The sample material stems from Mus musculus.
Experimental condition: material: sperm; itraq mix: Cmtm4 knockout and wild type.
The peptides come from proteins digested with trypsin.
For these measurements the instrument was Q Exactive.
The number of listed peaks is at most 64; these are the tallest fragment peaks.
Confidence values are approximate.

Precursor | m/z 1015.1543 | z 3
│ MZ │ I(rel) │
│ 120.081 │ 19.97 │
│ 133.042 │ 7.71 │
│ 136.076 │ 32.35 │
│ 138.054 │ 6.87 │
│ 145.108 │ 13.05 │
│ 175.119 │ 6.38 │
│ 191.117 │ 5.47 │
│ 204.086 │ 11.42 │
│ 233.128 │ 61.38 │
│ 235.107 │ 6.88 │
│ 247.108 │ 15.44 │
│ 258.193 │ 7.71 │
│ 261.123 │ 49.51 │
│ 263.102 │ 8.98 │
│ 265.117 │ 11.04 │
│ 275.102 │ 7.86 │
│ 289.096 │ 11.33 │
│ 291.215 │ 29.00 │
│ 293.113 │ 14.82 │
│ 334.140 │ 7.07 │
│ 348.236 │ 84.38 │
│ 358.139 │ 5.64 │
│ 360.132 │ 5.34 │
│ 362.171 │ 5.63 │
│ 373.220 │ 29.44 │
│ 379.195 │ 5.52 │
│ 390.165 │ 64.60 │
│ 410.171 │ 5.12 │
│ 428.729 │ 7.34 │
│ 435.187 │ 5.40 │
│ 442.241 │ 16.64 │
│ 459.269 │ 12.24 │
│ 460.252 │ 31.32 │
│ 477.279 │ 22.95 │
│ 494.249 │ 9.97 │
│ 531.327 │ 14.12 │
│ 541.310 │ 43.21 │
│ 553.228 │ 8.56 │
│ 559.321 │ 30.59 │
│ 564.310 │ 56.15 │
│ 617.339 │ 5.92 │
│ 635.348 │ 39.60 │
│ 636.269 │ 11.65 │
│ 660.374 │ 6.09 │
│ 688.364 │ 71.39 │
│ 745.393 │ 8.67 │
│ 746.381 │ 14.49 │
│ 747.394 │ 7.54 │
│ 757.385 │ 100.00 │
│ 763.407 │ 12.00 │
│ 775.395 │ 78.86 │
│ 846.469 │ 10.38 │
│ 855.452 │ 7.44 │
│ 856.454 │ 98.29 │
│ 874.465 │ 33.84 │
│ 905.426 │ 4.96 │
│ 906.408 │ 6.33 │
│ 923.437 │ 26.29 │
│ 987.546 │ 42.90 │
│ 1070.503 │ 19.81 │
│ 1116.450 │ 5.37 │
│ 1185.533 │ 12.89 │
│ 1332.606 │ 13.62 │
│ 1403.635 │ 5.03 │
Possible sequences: {"[+144.1021]-LDSVESVLPYEYTAFDFC[+57.0215]QASEGK[+144.1021]": "99%"}
Mods: an iTRAQ 4-plex tag on the N-terminus, carbamidomethylation on C18 and an iTRAQ 4-plex tag on K24
Formula: C131[13C]6H203N29[15N]2O45S
Monoisotopic mass: 3042.4412 Da
Matched intensity: 93%
Observed mass: 3042.441 Da
Ions assigned: F immonium (120.081), C(cam) immonium (133.042), Y immonium (136.076), cleaved tag (145.108), internal-PY-CO (233.128), internal-FD-CO (235.107), internal-YT-H2O (247.108), b1 (258.193), internal-PY (261.123), internal-FD (263.102), internal-YT (265.117), internal-YE-H2O (275.102), internal-C[+57.0215]Q (289.096), y1 (291.215), internal-YE (293.113), internal-AFD (334.140), y2 (348.236), internal-C[+57.0215]QA (360.132), b2 (373.220), internal-PYE (390.165), internal-FDF (410.171), internal-TAFD (435.187), b3-H2O (442.241), y3-H2O (459.269), b3 (460.252), y3 (477.279), a4 (531.327), b4-H2O (541.310), internal-PYEY (553.228), b4 (559.321), y4 (564.310), y5-H2O (617.339), y5 (635.348), b5 (688.364), y6-H2O (745.393), y6-NH3 (746.381), b6-H2O (757.385), y6 (763.407), b6 (775.395), a7 (846.469), b7-H2O (856.454), b7 (874.465), y7-H2O (905.426), y7-NH3 (906.408), y7 (923.437), b8 (987.546), y8 (1070.503), y9 (1185.533), y10 (1332.606), y11 (1403.635)